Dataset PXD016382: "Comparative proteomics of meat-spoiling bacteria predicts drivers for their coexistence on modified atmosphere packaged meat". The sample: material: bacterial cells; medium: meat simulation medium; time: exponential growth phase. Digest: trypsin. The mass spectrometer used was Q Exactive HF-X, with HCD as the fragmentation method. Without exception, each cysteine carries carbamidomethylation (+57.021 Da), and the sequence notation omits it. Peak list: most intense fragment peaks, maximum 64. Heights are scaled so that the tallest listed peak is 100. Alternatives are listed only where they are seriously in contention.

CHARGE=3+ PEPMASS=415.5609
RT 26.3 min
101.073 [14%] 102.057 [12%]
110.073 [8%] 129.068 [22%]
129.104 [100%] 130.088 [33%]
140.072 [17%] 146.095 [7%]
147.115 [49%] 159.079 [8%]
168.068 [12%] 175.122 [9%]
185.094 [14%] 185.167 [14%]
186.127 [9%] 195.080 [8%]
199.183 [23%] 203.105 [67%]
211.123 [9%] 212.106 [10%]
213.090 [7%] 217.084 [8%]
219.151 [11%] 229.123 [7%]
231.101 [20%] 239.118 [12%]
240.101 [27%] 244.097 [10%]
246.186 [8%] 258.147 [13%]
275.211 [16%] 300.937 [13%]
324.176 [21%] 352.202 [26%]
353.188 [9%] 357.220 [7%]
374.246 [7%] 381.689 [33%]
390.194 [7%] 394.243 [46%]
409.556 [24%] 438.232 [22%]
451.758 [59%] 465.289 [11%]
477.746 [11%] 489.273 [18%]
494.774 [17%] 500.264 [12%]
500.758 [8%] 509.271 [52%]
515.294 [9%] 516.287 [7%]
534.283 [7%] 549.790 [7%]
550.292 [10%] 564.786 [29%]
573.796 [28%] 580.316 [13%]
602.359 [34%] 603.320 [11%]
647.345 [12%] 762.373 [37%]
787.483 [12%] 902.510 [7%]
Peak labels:
147.115 → y1
275.211 → y2
647.345 → y5
324.176 → y5 2+
762.373 → y6
381.689 → y6 2+
438.232 → y7 2+
494.774 → y8 2+
129.104 → y1-H2O
130.088 → y1-NH3
515.294 → y4-NH3
258.147 → y4-NH3 2+
550.292 → y9-NH3 2+
239.118 → b2-H2O
240.101 → b2-NH3
352.202 → b3-H2O
353.188 → b3-NH3
465.289 → b4-H2O
580.316 → b5-H2O
101.073 → a1
409.556 → p-H2O 3+
102.057 → E immonium
Hits:
* QQLIDDQEKK - almost certain
PTMs: none
Elemental formula: C52H89N15O20
Theoretical neutral mass: 1243.6408 Da
Bond coverage: 6 of 9
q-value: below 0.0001
Protein match: Ribonuclease Y (rny, A0AAW8RCZ2)
Observed mass: 1243.661 Da
Order not shown by the fragments: D6-E8